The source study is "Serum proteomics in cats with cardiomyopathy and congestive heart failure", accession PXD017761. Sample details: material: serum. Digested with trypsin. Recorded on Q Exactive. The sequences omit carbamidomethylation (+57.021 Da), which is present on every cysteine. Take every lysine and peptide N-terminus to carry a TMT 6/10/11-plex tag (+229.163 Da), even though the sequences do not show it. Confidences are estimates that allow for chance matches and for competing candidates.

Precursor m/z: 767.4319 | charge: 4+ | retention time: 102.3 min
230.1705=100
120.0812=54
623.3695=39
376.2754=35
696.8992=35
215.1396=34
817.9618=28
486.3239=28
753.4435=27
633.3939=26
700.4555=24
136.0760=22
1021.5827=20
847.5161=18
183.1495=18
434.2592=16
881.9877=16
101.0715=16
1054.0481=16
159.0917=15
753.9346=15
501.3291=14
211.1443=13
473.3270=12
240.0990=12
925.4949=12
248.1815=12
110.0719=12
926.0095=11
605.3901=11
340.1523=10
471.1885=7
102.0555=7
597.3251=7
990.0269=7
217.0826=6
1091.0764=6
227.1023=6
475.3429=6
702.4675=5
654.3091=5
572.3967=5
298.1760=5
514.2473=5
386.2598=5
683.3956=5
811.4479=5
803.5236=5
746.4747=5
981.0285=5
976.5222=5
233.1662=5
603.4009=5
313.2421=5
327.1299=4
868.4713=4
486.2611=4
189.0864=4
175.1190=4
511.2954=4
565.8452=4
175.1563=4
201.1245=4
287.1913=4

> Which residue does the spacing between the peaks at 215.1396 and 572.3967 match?
Difference 357.2571, in line with lysine (K) with a TMT 6/10/11-plex tag (residue mass 357.2579).

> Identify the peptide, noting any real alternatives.
GFPIKEDFLEQSEQLFGAKPV
Estimated confidence: very strong, 99%
Close rivals: none

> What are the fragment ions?
- 101.07: imm. Q
- 102.06: imm. E
- 120.08: imm. F
- 183.15: int PI-CO
- 189.09: int SE-CO
- 211.14: int PI
- 215.14: y2+
- 217.08: int SE
- 230.17: intact tag
- 287.19: b1+
- 434.26: b2+
- 486.32: int GAK
- 501.33: b5++
- 565.85: b6++
- 572.40: y3+
- 623.37: b7++
- 633.39: int FGAK
- 696.90: b8++
- 700.46: y5+
- 753.44: b9++
- 817.96: b10++
- 847.52: y6+
- 881.99: b11++
- 925.49: b12++
- 981.03: b13-H2O++
- 990.03: b13++
- 1054.05: b14++

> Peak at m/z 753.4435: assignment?
m/z 753.4435 = b9++; the first 9 residues (GFPIKEDFL), charge 2+.

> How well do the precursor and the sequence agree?
The calculated m/z equals 767.4334; accordingly, the error equals -2.0 ppm.

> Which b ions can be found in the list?
b1, b2, b5, b6, b7, b8, b9, b10, b11, b12, b13 and b14.

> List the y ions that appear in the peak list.
y2, y3, y5 and y6.